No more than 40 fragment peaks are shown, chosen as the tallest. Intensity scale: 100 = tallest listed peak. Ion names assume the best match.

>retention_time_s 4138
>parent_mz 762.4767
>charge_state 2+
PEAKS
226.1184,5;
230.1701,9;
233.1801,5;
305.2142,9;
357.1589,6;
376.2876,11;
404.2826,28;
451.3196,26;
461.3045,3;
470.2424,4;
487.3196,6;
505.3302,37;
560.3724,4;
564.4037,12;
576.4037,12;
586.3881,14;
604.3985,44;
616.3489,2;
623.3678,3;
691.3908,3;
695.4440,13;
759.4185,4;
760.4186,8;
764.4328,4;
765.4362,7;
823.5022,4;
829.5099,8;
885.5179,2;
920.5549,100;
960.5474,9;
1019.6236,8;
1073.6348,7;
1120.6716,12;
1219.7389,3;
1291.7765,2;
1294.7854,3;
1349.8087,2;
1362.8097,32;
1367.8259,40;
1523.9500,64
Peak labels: 226.1184 internal PQ; 305.2142 tag ion; 357.1589 internal PQM; 376.2876 a1; 404.2826 b1; 451.3196 y1; 470.2424 internal PQMI; 487.3196 b2-H2O; 505.3302 b2; 564.4037 y2; 576.4037 a3; 586.3881 b3-H2O; 604.3985 b3; 695.4440 y3; 823.5022 y4; 829.5099 b5; 920.5549 y5; 960.5474 b6; 1019.6236 y6; 1073.6348 b7; 1120.6716 y7; 1523.9500 precursor
Call: (tmtpro)-VTVPQMIK(tmtpro) (almost certain, 99%)
PTMs: a TMTpro tag on the N-terminus and a TMTpro tag on K8
Molecular formula: C57[13C]14H124N12[15N]4O17S
Matched intensity: 76%
Cleavages seen: 7 of 7
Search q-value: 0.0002
Source protein: Ras-specific guanine nucleotide-releasing factor 1 (Rasgrf1, P28818)
Residues: 600-607
Observed mass: 1522.939 Da
Residues the ladder does not order: none

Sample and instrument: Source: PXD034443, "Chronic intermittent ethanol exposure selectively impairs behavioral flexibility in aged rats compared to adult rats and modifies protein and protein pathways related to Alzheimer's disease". The material is from Rattus norvegicus. Sample details: material: hippocampus; time: young adult (8 weeks old at start); tmt mix: ethanol gavage and water gavage rats; fraction: 17. The proteins underwent trypsin digestion. Instrument | Q Exactive HF.